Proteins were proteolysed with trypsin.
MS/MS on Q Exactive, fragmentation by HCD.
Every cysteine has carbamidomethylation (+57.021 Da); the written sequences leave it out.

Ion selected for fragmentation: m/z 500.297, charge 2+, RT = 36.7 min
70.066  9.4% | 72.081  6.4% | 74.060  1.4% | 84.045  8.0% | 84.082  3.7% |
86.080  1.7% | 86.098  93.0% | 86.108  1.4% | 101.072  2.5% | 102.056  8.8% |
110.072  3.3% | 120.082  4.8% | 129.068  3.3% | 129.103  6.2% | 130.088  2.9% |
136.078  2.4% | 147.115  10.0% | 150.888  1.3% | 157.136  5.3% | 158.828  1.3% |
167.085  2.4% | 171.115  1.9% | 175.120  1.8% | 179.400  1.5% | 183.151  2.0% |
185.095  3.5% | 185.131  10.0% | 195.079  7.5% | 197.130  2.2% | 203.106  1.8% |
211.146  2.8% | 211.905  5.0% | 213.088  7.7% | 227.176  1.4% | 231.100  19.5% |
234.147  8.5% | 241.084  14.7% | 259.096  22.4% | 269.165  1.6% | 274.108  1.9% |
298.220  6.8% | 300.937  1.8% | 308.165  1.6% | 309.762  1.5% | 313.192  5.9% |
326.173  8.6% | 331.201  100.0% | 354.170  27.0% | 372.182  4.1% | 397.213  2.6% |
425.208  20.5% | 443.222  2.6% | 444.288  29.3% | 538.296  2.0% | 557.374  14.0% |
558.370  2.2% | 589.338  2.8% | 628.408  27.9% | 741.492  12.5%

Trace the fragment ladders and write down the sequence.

The neutral mass of the precursor (m/z 500.297, 2+) is 998.579 Da.

y series, C-terminal residue first, counted from water plus a proton (19.018):
y1 147.115: +128.097 = K
y2 234.147: +87.032 = S
y3 331.201: +97.054 = P
y4 444.288: +113.087 = L/I
y5 557.374: +113.086 = L/I
y6 628.408: +71.034 = A
y7 741.492: +113.084 = L/I
The whole peptide (MH+) lies 258.09 above the last y ion, matching a mass that would fit E + E

Take a proton (1.007) as the start and read the b series from the N-terminus:
b2 259.096: +258.089 = a mass that would fit E + E
b3 372.182: +113.086 = L/I
b4 443.222: +71.040 = A

From these steps alone: {258.089}LALLPSK. Read L as L or I.

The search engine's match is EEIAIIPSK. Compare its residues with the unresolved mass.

258.089 Da is EE, whose residues add up to 258.085.
The peptide's calculated mass is 998.565 Da.

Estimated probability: 0.99
Fragment matches: 70.07 [imm P], 84.05 [imm E-H2O], 84.08 [imm K-NH3], 86.10 [imm L/I], 102.06 [a1], 129.10 [y1-H2O], 130.09 [y1-NH3], 147.12 [y1], 157.14 [int(IA-CO)], 167.09 [int(PS-H2O)], 183.15 [int(IP-CO)], 185.10 [int(PS)], 185.13 [int(IA)], 211.15 [int(IP)], 231.10 [a2], 234.15 [y2], 241.08 [b2-H2O], 259.10 [b2], 313.19 [y3-H2O], 331.20 [y3], 354.17 [b3-H2O], 372.18 [b3], 425.21 [b4-H2O], 443.22 [b4], 444.29 [y4], 538.30 [b5-H2O], 557.37 [y5], 628.41 [y6], 741.49 [y7]